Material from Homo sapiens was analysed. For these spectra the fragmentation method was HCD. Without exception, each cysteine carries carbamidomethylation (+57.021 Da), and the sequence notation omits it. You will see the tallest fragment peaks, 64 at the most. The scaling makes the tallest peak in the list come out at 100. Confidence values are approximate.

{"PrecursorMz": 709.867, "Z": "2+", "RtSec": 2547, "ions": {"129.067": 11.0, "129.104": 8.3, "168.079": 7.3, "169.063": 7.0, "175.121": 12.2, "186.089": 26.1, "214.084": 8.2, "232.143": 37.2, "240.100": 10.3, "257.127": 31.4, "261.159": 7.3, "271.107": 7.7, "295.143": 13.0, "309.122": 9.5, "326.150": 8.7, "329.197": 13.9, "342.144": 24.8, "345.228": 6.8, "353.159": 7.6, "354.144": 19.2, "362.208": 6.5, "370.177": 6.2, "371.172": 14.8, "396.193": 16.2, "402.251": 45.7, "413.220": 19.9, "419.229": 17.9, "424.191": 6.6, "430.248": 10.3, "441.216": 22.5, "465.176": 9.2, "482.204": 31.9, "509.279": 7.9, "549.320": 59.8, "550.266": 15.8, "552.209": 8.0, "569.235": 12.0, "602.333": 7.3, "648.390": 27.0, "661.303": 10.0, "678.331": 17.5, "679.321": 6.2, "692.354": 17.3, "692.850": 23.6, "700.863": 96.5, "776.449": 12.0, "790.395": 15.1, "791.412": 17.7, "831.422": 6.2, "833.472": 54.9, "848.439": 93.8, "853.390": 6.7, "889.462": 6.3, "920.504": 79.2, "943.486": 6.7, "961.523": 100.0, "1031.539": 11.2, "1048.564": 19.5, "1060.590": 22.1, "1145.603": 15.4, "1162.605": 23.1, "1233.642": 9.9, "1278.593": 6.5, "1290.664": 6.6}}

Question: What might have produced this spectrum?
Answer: {"QGANQSGQVFGLGR": "99%"}

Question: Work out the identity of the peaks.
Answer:
| m/z | ion |
|---|---|
| 129.067 | int(GA) |
| 168.079 | b2-18 |
| 169.063 | b2-17 |
| 175.121 | y1 |
| 186.089 | b2 |
| 232.143 | y2 |
| 240.100 | b3-17 |
| 257.127 | b3 |
| 345.228 | y3 |
| 353.159 | b4-18 |
| 354.144 | b4-17 |
| 371.172 | b4 |
| 402.251 | y4 |
| 482.204 | b5-17 |
| 549.320 | y5 |
| 569.235 | b6-17 |
| 648.390 | y6 |
| 700.863 | parent-18^2+ |
| 776.449 | y7 |
| 833.472 | y8 |
| 853.390 | b9-17 |
| 920.504 | y9 |
| 1031.539 | y10-17 |
| 1048.564 | y10 |
| 1162.605 | y11 |
| 1233.642 | y12 |
| 1290.664 | y13 |

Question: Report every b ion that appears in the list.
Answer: b2, b3 and b4.

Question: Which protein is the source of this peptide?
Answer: Calponin-2 (CNN2, Q99439), residues 253 to 266.

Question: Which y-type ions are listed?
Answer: y1, y2, y3, y4, y5, y6, y7, y8, y9, y10, y11, y12 and y13.

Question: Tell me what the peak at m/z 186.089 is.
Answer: Ion: b2. m/z: 186.089. Corresponds to the first 2 residues (QG), charge 1+.